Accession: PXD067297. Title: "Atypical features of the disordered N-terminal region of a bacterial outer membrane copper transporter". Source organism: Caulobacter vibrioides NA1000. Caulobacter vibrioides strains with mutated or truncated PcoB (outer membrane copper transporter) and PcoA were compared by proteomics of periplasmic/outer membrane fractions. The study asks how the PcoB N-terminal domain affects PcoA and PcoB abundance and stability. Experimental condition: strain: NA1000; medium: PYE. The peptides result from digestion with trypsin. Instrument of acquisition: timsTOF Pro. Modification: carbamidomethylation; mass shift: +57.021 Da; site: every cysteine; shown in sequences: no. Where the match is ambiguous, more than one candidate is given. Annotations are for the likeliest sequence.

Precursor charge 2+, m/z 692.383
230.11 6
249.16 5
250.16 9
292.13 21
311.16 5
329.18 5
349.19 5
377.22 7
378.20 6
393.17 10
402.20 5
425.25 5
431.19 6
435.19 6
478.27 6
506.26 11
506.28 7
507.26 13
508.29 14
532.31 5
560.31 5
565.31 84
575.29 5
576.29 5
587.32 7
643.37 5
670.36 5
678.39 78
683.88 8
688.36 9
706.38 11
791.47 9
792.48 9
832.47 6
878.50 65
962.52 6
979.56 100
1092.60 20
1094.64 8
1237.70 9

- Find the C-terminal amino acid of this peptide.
  R, arginine.

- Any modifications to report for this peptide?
  No reportable modification.

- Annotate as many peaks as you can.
  508.29 = y4+, 565.31 = y5+, 678.39 = y6+, 791.47 = y7+, 878.50 = y8+, 979.56 = y9+, 292.13 = b3+, 506.26 = b5+, 706.38 = b7+, 962.52 = y9-NH3+, 1237.70 = y11-H2O+, 575.29 = b6-H2O+, 688.36 = b7-H2O+, 478.27 = a5+, 683.88 = precursor-NH3++, 378.20 = internal-YIT

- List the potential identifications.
  GAYITSLIGYGLR (0.99)

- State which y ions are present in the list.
  y4, y5, y6, y7, y8 and y9.